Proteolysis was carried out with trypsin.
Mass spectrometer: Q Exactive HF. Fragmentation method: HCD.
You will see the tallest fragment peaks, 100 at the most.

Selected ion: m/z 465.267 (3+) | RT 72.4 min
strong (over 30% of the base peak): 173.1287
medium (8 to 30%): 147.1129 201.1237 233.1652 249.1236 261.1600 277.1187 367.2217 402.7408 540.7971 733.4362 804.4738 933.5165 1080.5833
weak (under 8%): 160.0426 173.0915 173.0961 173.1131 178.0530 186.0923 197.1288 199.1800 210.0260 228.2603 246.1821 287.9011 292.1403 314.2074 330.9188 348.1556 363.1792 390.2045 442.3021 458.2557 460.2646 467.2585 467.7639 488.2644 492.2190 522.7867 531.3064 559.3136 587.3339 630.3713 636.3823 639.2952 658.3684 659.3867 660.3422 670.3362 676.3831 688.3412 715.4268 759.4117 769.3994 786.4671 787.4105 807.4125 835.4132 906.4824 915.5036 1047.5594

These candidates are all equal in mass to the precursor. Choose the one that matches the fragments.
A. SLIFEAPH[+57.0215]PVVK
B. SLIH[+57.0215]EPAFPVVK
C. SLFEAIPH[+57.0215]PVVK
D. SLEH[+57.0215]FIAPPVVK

The answer is A.

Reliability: 0.90
Fragment assignments: [(147.11, "y1"), (246.18, "y2"), (173.13, "y3^2+"), (442.30, "y4"), (636.38, "y5"), (733.44, "y6"), (367.22, "y6^2+"), (804.47, "y7"), (402.74, "y7^2+"), (933.52, "y8"), (467.26, "y8^2+"), (1080.58, "y9"), (540.80, "y9^2+"), (201.12, "b2"), (314.21, "b3"), (915.50, "y8-18"), (458.26, "y8-18^2+"), (197.13, "int PV"), (233.17, "int IF-28"), (249.12, "int FE-28"), (261.16, "int IF"), (277.12, "int FE"), (292.14, "int PH[+57.0215]"), (348.16, "int FEA"), (363.18, "int APH[+57.0215]"), (390.20, "int IFE"), (488.26, "int PH[+57.0215]PV"), (492.22, "int EAPH[+57.0215]"), (587.33, "int PH[+57.0215]PVV"), (467.76, "y8^2+ isotope")]